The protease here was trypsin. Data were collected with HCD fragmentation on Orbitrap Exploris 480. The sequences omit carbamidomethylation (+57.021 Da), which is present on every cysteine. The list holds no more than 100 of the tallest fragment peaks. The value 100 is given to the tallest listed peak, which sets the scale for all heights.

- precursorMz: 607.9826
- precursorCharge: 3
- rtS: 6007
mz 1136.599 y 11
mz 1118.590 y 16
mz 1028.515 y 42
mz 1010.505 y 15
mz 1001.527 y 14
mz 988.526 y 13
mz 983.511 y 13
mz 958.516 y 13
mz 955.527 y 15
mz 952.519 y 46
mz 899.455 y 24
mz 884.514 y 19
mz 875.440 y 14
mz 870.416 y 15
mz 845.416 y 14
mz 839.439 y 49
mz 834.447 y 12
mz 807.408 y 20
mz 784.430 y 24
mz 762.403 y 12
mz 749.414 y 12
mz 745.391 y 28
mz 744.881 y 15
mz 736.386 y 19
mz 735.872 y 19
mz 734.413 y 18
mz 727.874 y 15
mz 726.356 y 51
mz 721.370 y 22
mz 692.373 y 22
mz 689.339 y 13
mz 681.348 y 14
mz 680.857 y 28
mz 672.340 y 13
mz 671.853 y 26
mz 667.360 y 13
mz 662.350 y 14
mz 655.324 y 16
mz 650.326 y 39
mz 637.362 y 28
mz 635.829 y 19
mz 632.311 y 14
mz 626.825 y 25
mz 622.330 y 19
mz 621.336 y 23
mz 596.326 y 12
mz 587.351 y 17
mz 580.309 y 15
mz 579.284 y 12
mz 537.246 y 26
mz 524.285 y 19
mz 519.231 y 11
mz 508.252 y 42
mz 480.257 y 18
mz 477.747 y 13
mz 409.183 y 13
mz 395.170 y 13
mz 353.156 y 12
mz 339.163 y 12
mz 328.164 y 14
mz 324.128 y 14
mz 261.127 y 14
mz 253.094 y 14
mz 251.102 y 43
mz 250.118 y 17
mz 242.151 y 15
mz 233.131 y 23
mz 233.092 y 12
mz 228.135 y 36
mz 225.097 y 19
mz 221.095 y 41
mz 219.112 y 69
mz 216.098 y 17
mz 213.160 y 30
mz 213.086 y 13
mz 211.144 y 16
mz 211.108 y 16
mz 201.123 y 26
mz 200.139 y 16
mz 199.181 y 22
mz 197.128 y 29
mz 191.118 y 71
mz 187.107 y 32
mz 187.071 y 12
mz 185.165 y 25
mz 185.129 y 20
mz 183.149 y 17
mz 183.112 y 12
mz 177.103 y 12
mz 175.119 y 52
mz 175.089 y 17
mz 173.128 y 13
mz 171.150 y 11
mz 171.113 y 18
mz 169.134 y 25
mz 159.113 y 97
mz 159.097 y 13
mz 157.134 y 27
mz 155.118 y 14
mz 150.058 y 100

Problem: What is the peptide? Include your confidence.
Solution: FALADHAIIPSHSQLAM (firm)

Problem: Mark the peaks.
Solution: 150.058 = y1, 191.118 = a2, 219.112 = b2, 726.356 = b7, 839.439 = b8, 952.519 = b9, 221.095 = y2, 650.326 = internal PSHSQL, 680.857 = b13++, 671.853 = b13-H2O++, 735.872 = b14-H2O++, 1118.590 = b11-H2O, 655.324 = b6, 870.416 = y8, 744.881 = b14++, 324.128 = internal ADH, 328.164 = b6++, 395.170 = internal ADHA, 983.511 = y9, 409.183 = internal PSHS, 353.156 = internal HSQ, 1136.599 = b11

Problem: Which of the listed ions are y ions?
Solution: y1, y2, y8 and y9.